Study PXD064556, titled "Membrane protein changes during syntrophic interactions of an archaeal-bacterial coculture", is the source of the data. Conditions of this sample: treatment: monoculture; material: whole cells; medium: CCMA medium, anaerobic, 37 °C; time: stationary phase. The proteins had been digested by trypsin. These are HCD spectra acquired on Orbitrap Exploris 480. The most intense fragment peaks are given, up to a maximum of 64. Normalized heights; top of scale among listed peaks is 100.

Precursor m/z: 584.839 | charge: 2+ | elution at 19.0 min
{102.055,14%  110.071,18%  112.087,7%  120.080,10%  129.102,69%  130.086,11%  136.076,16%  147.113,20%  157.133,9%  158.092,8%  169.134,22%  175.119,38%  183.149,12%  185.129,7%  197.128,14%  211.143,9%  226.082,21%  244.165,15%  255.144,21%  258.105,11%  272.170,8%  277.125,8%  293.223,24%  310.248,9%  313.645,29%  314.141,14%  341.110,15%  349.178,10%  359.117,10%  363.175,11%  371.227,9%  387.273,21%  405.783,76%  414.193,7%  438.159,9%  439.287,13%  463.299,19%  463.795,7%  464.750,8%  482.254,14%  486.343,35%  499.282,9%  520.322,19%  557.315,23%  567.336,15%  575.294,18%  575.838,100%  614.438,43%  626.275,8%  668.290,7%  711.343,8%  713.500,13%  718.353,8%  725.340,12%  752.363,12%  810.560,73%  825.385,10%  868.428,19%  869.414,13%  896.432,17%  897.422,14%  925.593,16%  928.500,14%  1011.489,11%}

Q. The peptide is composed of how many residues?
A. 10 residues long.

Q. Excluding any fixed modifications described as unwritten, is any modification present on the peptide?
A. No, there is none to report.

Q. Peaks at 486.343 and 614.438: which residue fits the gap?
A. gap=128.095; residue=lysine (K); residue mass=128.095

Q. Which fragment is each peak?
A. 175.12: y1 +R; 387.27: y3 +LV; 486.34: y4 +V; 614.44: y5 +K; 713.50: y6 +V; 810.56: y7 +P; 405.78: y7(2+); 925.59: y8 +D; 463.30: y8(2+); 520.32: y9(2+) +N; 359.12: b3 +END; 158.09: y1-NH3; 226.08: b2-H2O; 341.11: b3-H2O; 438.16: b4-H2O; 102.06: a1; 575.84: precursor-H2O(2+); 169.13: int PV-CO; 197.13: int PV; 112.09: immonium R-NH3

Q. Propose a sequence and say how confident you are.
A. ENDPVKVLVR (confidence 0.99)

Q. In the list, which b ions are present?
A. b3.

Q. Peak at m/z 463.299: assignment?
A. The identity of the m/z 463.299 peak is y8(2+): the last 8 residues (DPVKVLVR), charge 2+.

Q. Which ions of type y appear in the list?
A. y1, y3, y4, y5, y6, y7, y8 and y9.

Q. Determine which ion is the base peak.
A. It is precursor-H2O(2+) at m/z 575.838: the whole peptide after loss of water.